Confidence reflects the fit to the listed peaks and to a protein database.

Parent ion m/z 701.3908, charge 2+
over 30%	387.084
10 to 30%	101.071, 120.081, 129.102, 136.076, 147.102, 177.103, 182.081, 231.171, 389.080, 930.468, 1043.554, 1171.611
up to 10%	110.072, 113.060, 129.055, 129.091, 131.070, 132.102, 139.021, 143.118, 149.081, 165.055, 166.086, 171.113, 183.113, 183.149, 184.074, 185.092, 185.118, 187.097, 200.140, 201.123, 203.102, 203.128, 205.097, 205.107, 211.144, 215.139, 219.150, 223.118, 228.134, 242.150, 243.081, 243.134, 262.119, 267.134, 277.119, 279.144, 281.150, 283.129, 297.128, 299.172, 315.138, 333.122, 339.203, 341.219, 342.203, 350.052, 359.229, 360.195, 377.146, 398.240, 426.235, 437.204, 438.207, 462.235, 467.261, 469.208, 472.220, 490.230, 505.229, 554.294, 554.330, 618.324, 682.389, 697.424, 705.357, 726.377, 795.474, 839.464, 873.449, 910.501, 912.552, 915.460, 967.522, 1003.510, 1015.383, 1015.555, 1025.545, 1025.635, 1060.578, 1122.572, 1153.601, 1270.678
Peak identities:
y1 +L	132.10
y2 +V	231.17
y3 +Q	359.23
y7	697.42
y9 +KS	912.55
y10 +L	1025.64
b2 +GF	205.10
b3 +G	262.12
b4 +D	377.15
b5 +L	490.23
b6 +K	618.32
b7 +S	705.36
b9 +PA	873.45
b10 +G	930.47
b11 +L	1043.55
b12 +Q	1171.61
b13 +V	1270.68
y3-H2O	341.22
y3-NH3	342.20
b5-H2O	472.22
b11-H2O	1025.55
b12-H2O	1153.60
a2	177.10
a5	462.24
a11	1015.56
internal-AGL	242.15
internal-GLQ	299.17
internal-PAGL	339.20
internal-GLQV	398.24
internal-PAGLQ	467.26
immonium Q	101.07
immonium F	120.08
First choice: GFGDLKSPAGLQVL (confident)
Molecular formula: C64H104N16O19 | Monoisotopic mass: 1400.7664 Da | Explained intensity: 39% | Protein: Elongation factor 1-beta (EEF1B2, P24534) | Protein positions: 2-15 | Order taken from the database: G1-F2, P8-A9

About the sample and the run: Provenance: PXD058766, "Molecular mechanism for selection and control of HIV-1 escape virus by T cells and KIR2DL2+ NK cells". The study's record names Homo sapiens and Human immunodeficiency virus 1. Sample conditions: strain: CD4.221-C*12:02; material: B lymphoblastoid cells; treatment: HIV-1 NL4-3 PolV472A infection; genotype: virus Pol V472A mutant; time: 3 days post infection; extract: HLA class I peptides (W6/32 immunoprecipitation); fraction: even fraction pool. Enzyme field: none; sample not digested. Acquired on Q Exactive HF.